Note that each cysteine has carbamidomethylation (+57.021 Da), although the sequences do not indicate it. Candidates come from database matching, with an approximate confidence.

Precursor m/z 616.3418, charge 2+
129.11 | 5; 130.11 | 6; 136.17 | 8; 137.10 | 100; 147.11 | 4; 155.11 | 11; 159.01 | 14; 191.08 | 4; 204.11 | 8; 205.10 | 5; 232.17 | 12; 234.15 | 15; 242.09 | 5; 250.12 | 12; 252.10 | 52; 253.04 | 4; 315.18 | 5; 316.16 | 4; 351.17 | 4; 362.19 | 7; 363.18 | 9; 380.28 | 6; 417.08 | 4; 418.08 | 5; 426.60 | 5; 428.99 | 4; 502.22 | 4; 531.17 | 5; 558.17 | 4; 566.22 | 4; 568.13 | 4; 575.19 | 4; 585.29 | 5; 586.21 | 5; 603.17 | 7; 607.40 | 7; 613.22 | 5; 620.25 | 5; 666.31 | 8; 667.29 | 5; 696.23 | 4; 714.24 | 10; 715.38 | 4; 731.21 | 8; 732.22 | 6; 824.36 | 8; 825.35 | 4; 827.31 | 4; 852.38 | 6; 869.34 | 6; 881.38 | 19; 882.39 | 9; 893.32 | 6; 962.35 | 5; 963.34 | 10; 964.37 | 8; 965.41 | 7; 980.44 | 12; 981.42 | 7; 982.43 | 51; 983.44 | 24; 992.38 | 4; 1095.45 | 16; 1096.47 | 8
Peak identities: [(155.11, "y1"), (252.10, "y2"), (566.22, "y4"), (881.38, "y8"), (982.43, "y9"), (1095.45, "y10"), (250.12, "b2"), (351.17, "b3"), (666.31, "b7"), (852.38, "b8"), (980.44, "b9"), (137.10, "y1-H2O"), (234.15, "y2-H2O"), (362.19, "y3-H2O"), (363.18, "y3-NH3"), (232.17, "b2-H2O"), (962.35, "b9-H2O"), (963.34, "b9-NH3"), (607.40, "precursor-H2O²⁺"), (159.01, "imm W"), (882.39, "y8+i"), (981.42, "b9+i"), (983.44, "y9+i"), (1096.47, "y10+i")]
Rank 1: K[Label:13C(6)15N(2)]LTGGSNWQPK[Label:13C(6)15N(2)]
Probability correct: 0.99
Chemical formula: C42[13C]12H86N12[15N]4O16
Monoisotopic mass: 1230.6692 Da
Explained intensity: 66%
From protein: Phosphatidylinositol-binding clathrin assembly protein (PICALM, Q13492)
Location: 571-581
Measured neutral mass: 1230.669 Da

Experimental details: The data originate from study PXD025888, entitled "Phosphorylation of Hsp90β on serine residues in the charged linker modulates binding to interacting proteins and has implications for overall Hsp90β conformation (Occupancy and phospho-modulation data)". Derived from Homo sapiens. Instrument = Orbitrap Fusion. The fragment scans are low resolution (about ±0.5 m/z).